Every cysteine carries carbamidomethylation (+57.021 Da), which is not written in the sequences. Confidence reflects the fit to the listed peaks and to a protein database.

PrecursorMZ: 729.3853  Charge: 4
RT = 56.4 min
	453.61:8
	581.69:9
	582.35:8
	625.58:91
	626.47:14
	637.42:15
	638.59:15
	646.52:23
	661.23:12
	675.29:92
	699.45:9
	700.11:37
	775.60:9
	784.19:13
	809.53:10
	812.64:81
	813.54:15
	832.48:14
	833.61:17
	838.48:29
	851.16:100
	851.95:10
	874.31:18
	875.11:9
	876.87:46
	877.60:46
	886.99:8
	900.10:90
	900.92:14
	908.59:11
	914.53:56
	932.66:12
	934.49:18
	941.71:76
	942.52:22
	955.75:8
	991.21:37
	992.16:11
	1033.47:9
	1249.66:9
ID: SSNNPHSPIVEEFQVPYNKLQVIFK [strong]
Modified residues: none
Calculated mass: 2913.5025 Da
Precursor mass error: +3.3 ppm
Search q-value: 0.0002
Neutral mass: 2913.512 Da
Peak annotations: 581.69: b11++, 625.58: y10++, 637.42: b6 or b12-H2O++, 646.52: b12++, 661.23: y16+++, 675.29: y11++, 784.19: b14++, 812.64: y13++, 833.61: b15++, 838.48: y21+++, 876.87: y14++, 914.53: y23+++, 932.66: y15-H2O++, 934.49: b9, 941.71: y15++, 991.21: y16++, 1033.47: b10, 1249.66: y10

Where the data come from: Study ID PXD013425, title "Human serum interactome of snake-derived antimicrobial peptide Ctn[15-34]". The specimen is from Homo sapiens. The proteins underwent trypsin digestion. Measured on LTQ Orbitrap Velos (CID). Fragments were measured at unit resolution, so match them within 0.5 m/z.